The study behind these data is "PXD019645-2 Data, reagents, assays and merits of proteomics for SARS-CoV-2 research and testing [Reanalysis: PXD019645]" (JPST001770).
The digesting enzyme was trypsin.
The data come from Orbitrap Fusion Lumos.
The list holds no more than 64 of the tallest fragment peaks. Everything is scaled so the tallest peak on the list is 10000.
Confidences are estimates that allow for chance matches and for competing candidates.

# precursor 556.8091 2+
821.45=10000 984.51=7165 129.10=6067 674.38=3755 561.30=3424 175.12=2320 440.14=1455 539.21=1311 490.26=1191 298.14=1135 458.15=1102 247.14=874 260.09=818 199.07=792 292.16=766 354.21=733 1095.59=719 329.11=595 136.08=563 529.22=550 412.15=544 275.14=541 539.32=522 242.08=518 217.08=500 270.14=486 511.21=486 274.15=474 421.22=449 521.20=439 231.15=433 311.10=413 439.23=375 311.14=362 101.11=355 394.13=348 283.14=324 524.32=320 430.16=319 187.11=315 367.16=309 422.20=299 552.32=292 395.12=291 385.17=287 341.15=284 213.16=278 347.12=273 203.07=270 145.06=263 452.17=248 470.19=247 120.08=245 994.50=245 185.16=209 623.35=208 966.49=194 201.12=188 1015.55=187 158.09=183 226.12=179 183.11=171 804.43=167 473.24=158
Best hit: KYFLASLDR 99%
Mods: none; Share of listed intensity explained: 58%; Bond coverage: 6 of 8; Neutral mass: 1111.604 Da; Order not shown by the fragments: S6-D8
Fragment assignments: 101.11 -> a(1), 120.08 -> F immonium, 136.08 -> Y immonium, 158.09 -> y(1)-17, 175.12 -> y(1), 183.11 -> int. SL-18, 201.12 -> int. SL, 274.15 -> b(2)-18, 275.14 -> b(2)-17, 283.14 -> int. YF-28, 292.16 -> b(2), 311.14 -> int. YF, 421.22 -> b(3)-18, 422.20 -> b(3)-17, 439.23 -> b(3), 473.24 -> y(4)-17, 490.26 -> y(4), 524.32 -> a(4), 552.32 -> b(4), 561.30 -> y(5), 623.35 -> b(5), 674.38 -> y(6), 804.43 -> y(7)-17, 821.45 -> y(7), 984.51 -> y(8)